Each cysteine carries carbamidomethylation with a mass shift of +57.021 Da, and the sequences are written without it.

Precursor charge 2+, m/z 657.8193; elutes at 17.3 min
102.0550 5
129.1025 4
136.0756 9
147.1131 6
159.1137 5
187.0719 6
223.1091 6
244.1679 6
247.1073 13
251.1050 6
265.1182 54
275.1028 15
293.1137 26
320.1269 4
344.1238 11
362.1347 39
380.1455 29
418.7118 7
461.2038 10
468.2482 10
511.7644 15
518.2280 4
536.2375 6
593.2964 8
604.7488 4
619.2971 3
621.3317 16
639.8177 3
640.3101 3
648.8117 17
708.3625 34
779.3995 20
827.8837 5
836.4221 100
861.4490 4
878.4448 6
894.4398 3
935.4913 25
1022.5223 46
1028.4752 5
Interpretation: [+42.0106]-SYSVGASGSSSRK
Reliability: 0.99
Calculated monoisotopic mass: 1313.6212 Da; Intensity explained: 86%; Bond coverage: 8 of 12; Source protein: Cleavage and polyadenylation specificity factor subunit 7 (CPSF7, Q8N684); Protein's organism: Homo sapiens; Observed mass: 1313.624 Da; Order not fixed by the main ion series: G8-R12
What each peak is: 836.4221 [y9]; 265.1182 [a2]; 1022.5223 [y11]; 362.1347 [b3-H2O]; 708.3625 [y7]; 380.1455 [b3]; 293.1137 [b2]; 935.4913 [y10]; 779.3995 [y8]; 648.8117 [parent-H2O^2]; 621.3317 [y6]; 511.7644 [y11^2]; 275.1028 [b2-H2O]; 468.2482 [y10^2]; 461.2038 [b4-H2O]; 136.0756 [immonium Y]; 593.2964 [y12^2]; 418.7118 [y9^2]; 251.1050 [int. YS]; 147.1131 [y1]; 536.2375 [b5]; 223.1091 [int. YS-CO]; 102.0550 [a1]; 129.1025 [y1-H2O]; 518.2280 [b5-H2O]

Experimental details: The sample derives from Homo sapiens. The digest was prepared with trypsin. Fragmentation = HCD.